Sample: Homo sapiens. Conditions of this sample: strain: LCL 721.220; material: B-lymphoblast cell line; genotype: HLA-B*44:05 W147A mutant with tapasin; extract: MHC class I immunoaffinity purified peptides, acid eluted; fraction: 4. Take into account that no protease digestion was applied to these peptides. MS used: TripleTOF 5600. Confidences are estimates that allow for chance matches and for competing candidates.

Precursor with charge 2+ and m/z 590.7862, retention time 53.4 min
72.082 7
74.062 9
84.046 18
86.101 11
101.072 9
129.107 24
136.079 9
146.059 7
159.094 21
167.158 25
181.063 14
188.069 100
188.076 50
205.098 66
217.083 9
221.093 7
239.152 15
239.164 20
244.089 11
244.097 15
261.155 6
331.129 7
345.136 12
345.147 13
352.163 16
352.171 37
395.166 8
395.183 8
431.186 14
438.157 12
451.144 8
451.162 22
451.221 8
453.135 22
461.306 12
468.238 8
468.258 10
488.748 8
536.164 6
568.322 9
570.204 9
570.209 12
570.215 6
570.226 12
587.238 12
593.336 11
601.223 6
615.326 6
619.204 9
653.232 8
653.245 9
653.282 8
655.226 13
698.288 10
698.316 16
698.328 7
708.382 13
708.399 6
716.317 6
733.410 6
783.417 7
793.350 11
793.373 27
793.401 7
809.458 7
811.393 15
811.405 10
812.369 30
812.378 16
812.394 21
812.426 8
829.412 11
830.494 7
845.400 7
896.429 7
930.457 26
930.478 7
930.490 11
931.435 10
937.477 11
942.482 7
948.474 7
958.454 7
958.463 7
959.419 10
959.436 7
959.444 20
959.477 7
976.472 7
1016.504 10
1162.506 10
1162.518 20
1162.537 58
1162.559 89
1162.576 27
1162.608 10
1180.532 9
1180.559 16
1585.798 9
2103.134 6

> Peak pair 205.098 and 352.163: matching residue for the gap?
The gap comes to 147.065. The residue that fits is phenylalanine (F), residue mass 147.068.

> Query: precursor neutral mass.
First m/z − 1.00728, then × 2: 1179.558 Da.

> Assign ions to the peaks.
  205.098 y1 +W
  352.163 y2 +F
  593.336 y4 +KL
  708.382 y5 +D
  937.477 y7 +TQ
  244.089 b2 +QD
  345.136 b3 +T
  716.317 b6 +QDK
  829.412 b7 +L
  976.472 b8 +F
  488.748 b8(2+)
  570.215 b5-H2O
  698.316 b6-H2O
  811.393 b7-H2O
  812.378 b7-NH3
  958.463 b8-H2O
  959.444 b8-NH3
  101.072 a1
  948.474 a8
  1180.559 precursor
  74.062 T immonium
  84.046 Q-NH3 immonium
  159.094 W immonium

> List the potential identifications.
QDTQDKLFW, 99%